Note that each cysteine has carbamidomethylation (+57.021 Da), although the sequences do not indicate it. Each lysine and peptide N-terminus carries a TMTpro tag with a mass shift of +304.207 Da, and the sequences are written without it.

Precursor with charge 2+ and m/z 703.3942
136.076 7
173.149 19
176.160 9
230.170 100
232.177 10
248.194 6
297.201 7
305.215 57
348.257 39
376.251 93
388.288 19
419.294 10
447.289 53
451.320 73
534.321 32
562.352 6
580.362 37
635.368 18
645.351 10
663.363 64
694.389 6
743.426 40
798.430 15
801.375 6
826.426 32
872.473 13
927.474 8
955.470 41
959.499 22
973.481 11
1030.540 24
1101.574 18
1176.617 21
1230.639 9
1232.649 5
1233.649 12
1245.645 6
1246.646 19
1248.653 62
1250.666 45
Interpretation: AASEYEK
Chance of being right: 0.99
Competing matches: nothing close
Modifications: only the fixed ones | Theoretical neutral mass: 1404.7746 Da | Mass error: -0.5 ppm | Intensity explained: 65% | Backbone bonds with an ion: 6 of 6 | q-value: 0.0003 | Taxon: Homo sapiens | Neutral mass: 1404.774 Da
Ions assigned: 376.251 = b1+, 451.320 = y1+, 663.363 = b4+, 305.215 = intact tag, 447.289 = b2+, 955.470 = b6+, 743.426 = y3+, 348.257 = a1+, 580.362 = y2+, 826.426 = b5+, 534.321 = b3+, 1030.540 = y6+, 959.499 = y5+, 635.368 = a4+, 798.430 = a5+, 872.473 = y4+, 645.351 = b4-H2O+, 419.294 = a2+, 927.474 = a6+, 136.076 = Y immonium, 694.389 = p-H2O++, 562.352 = y2-H2O+

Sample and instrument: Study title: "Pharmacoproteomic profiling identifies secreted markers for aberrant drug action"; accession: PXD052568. Taxon: Homo sapiens. Secretome or cell samples prepared by SP3 with trypsin/LysC digestion, TMT or TMTpro labelling, and high-pH reversed-phase fractionation. Nano-LC C18 (50 cm) separation, data-dependent HCD on Q Exactive or Orbitrap Fusion Lumos. The protein sample was treated with trypsin for digestion.